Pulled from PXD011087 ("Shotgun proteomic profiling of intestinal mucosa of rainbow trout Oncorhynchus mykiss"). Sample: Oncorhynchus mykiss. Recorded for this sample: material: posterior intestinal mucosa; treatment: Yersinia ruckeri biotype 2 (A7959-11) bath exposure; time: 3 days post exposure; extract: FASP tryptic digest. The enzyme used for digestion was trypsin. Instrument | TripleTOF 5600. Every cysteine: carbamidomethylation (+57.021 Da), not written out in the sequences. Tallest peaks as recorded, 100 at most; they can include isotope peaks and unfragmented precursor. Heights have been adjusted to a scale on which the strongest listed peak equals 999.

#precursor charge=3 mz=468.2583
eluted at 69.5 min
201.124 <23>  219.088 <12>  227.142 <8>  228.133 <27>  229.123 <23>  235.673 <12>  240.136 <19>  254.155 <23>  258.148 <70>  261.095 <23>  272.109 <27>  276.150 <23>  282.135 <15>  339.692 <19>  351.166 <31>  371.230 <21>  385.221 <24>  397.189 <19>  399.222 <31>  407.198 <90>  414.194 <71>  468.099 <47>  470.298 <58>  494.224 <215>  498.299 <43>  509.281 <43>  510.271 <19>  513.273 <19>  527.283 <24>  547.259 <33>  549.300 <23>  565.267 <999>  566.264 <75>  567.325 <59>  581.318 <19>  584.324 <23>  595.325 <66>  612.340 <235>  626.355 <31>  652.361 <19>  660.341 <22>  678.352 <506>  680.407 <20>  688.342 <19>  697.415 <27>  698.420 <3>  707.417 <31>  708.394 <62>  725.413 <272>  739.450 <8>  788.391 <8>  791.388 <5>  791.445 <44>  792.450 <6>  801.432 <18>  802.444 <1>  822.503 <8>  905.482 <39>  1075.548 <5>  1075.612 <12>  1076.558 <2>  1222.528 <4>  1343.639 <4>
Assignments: 565.27 = y5 | 678.35 = y6 | 725.41 = b7 | 612.34 = b6 | 494.22 = y4 | 407.20 = y3 | 258.15 = y2-H2O | 708.39 = b7-NH3 | 470.30 = a5 | 791.45 = y7 | 498.30 = b5 | 905.48 = y8 | 547.26 = y5-H2O | 707.42 = b7-H2O | 228.13 = internal LN | 276.15 = y2 | 660.34 = y6-H2O | 652.36 = y12²⁺ | 792.45 = y7 13C
Candidates:
1. VVEGLNIIASMEK 99%
Chemical formula: C61H107N15O20S; Calculated monoisotopic mass: 1401.7538 Da; Error: -0.5 ppm; Intensity explained: 74%; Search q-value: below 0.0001; Neutral mass: 1401.753 Da